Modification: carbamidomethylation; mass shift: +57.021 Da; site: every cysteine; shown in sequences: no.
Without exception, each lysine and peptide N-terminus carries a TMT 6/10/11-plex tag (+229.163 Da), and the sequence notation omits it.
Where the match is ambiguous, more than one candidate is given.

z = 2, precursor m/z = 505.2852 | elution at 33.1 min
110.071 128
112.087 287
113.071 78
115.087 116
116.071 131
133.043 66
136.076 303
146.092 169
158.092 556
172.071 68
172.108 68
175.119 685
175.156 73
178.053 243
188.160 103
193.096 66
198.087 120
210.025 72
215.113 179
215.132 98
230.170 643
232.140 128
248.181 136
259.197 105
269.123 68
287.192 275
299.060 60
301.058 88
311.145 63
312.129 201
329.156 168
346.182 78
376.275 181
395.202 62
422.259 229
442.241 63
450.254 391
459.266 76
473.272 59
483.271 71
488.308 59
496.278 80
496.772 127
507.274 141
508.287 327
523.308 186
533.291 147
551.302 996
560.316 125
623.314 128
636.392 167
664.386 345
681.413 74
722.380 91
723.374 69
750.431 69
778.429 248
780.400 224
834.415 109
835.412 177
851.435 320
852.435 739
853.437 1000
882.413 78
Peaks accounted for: y1 = 175.119 | y2 = 232.140 | y3 = 346.182 | y4 = 459.266 | y5 = 560.316 | y6 = 723.374 | b1 = 287.192 | b2 = 450.254 | b3 = 551.302 | b4 = 664.386 | b5 = 778.429 | y1-NH3 = 158.092 | y2-NH3 = 215.113 | y3-NH3 = 329.156 | y4-NH3 = 442.241 | b3-H2O = 533.291 | a1 = 259.197 | a2 = 422.259 | a3 = 523.308 | a4 = 636.392 | a5 = 750.431 | prec-H2O^2 = 496.278 | prec-NH3^2 = 496.772 | int NG = 172.071 | R-NH3 immonium = 112.087 | Y immonium = 136.076 | cleaved tag = 230.170
Ranked matches:
1) GYTLNGR | confident, 99%
Modifications: only the fixed ones; Elemental formula: C41[13C]4H73N12[15N]O13; Theoretical neutral mass: 1008.5555 Da; Error: +0.3 ppm; Bonds covered: 6 of 6; Measured neutral mass: 1008.556 Da; Order taken from the database: none

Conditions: Proteolysis was carried out with trypsin.